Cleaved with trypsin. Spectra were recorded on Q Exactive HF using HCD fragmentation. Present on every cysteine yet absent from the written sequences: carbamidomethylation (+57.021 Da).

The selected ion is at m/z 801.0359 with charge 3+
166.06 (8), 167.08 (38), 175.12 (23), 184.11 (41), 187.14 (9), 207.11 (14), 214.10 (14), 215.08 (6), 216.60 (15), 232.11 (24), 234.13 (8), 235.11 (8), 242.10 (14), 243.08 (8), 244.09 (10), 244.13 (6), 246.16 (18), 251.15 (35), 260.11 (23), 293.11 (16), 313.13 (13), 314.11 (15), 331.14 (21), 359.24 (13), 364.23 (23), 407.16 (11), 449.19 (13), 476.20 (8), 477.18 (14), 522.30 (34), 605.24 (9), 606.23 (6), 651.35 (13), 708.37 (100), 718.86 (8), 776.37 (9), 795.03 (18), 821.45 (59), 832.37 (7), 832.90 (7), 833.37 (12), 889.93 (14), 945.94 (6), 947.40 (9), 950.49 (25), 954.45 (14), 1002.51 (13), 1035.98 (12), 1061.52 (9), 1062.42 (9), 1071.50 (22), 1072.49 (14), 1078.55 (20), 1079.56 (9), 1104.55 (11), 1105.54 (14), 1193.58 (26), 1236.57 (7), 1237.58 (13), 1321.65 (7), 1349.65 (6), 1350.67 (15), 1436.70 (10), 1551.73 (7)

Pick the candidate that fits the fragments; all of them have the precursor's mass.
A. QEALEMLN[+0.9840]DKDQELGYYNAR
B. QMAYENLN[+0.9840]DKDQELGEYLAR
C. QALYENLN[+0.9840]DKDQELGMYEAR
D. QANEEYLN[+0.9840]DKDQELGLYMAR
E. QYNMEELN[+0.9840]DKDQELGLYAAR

B, that is, QMAYENLN[+0.9840]DKDQELGEYLAR. For the b and y ions, the match counts are 3 for A, 21 for B, 2 for C, 2 for D and 2 for E.

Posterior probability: 99%
Ions assigned: 175.12 is y1 | 246.16 is y2 | 359.24 is y3 | 522.30 is y4 | 651.35 is y5 | 708.37 is y6 | 821.45 is y7 | 950.49 is y8 | 1078.55 is y9 | 1193.58 is y10 | 1436.70 is y12 | 718.86 is y12++ | 1551.73 is y13 | 776.37 is y13++ | 832.90 is y14++ | 889.93 is y15++ | 954.45 is y16++ | 1035.98 is y17++ | 1071.50 is y18++ | 260.11 is b2 | 331.14 is b3 | 1061.52 is y9-NH3 | 945.94 is y16-NH3++ | 242.10 is b2-H2O | 243.08 is b2-NH3 | 313.13 is b3-H2O | 314.11 is b3-NH3 | 476.20 is b4-H2O | 477.18 is b4-NH3 | 605.24 is b5-H2O | 606.23 is b5-NH3 | 832.37 is b7-H2O | 947.40 is b8-H2O | 1062.42 is b9-H2O | 232.11 is a2 | 795.03 is precursor-H2O+++ | 207.11 is int(AY-CO) | 235.11 is int(AY) | 244.09 is int(EN) | 244.13 is int(DK) | 293.11 is int(YE) | 407.16 is int(YEN)